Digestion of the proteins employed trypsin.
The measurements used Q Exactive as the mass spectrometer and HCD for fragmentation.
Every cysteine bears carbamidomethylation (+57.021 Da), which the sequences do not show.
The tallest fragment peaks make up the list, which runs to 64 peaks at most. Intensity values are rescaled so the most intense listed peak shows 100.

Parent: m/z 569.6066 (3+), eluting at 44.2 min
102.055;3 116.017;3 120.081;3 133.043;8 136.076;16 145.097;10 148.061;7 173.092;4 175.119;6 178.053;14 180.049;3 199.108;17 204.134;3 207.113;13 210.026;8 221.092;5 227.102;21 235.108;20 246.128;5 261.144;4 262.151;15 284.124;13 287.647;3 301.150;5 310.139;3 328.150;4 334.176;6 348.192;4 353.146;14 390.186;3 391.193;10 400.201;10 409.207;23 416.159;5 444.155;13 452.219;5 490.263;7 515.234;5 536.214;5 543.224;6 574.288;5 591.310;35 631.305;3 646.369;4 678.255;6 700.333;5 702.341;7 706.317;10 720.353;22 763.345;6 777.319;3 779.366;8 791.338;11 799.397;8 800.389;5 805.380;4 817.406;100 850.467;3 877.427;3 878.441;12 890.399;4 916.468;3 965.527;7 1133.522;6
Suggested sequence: YALPEGCVPETVESR (confidence 0.99)
Calculated mass: 1705.7981 Da
Mass error: -0.1 ppm
Matched intensity: 69%
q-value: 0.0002
Stretches of unproven order: Y1-A2, P4-E5
Peak identities:
102.055;3 [Imm-E] 116.017;3 [?] 120.081;3 [?] 133.043;8 [Imm-C(cam)] 136.076;16 [Imm-Y] 145.097;10 [?] 148.061;7 [?] 173.092;4 [?] 175.119;6 [y1] 178.053;14 [?] 180.049;3 [?] 199.108;17 [int. PE-CO] 204.134;3 [?] 207.113;13 [a2] 210.026;8 [?] 221.092;5 [?] 227.102;21 [int. PE] 235.108;20 [b2] 246.128;5 [?] 261.144;4 [?] 262.151;15 [y2] 284.124;13 [int. PEG] 287.647;3 [y5-NH3 2+] 301.150;5 [?] 310.139;3 [int. PET-H2O] 328.150;4 [int. PET] 334.176;6 [?] 348.192;4 [b3] 353.146;14 [?] 390.186;3 [?] 391.193;10 [y3] 400.201;10 [y7-H2O 2+] 409.207;23 [y7 2+] 416.159;5 [?] 444.155;13 [int. PEGC] 452.219;5 [?] 490.263;7 [y4] 515.234;5 [?] 536.214;5 [?] 543.224;6 [int. PEGCV] 574.288;5 [b5] 591.310;35 [y5] 631.305;3 [b6] 646.369;4 [?] 678.255;6 [?] 700.333;5 [?] 702.341;7 [y6-H2O] 706.317;10 [?] 720.353;22 [y6] 763.345;6 [a7] 777.319;3 [?] 779.366;8 [?] 791.338;11 [b7] 799.397;8 [y7-H2O] 800.389;5 [?] 805.380;4 [?] 817.406;100 [y7] 850.467;3 [?] 877.427;3 [?] 878.441;12 [?] 890.399;4 [?] 916.468;3 [y8] 965.527;7 [?] 1133.522;6 [y10]